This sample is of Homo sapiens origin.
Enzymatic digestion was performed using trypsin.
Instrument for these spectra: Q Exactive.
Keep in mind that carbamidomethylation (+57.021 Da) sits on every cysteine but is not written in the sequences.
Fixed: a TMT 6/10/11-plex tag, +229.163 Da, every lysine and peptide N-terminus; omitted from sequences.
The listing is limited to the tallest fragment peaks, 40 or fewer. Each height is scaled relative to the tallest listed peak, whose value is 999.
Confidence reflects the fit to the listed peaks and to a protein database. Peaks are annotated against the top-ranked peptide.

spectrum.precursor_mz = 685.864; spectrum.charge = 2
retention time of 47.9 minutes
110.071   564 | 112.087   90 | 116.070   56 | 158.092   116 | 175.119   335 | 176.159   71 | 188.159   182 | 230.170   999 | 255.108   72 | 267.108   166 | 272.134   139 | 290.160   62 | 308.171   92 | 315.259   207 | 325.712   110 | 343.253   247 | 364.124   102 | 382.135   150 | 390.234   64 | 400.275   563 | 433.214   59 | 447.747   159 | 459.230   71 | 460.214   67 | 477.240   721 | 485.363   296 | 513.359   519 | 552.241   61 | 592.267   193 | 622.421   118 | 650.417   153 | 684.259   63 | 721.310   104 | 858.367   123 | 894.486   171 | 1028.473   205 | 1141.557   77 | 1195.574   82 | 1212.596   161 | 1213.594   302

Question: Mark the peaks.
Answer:
175.12: y1 +R
477.24: y4 +STN
592.27: y5 +D
721.31: y6 +E
858.37: y7 +H
1028.47: y9 +GI
343.25: b1 +L
400.28: b2 +G
513.36: b3 +I
650.42: b4 +H
390.23: b5(2+) +E
894.49: b6 +D
447.75: b6(2+)
158.09: y1-NH3
272.13: y2-NH3
459.23: y4-H2O
460.21: y4-NH3
315.26: a1
485.36: a3
622.42: a4
267.11: internal HE
308.17: internal GIH
364.12: internal HED-H2O
382.14: internal HED
110.07: H immonium
112.09: R-NH3 immonium
230.17: intact tag

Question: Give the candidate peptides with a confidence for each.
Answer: LGIHEDSTNR (confidence 99%)

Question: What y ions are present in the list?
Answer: y1, y4, y5, y6, y7 and y9.

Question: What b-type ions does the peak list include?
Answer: b1, b2, b3, b4, b5 and b6.

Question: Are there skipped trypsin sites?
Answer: The peptide contains none.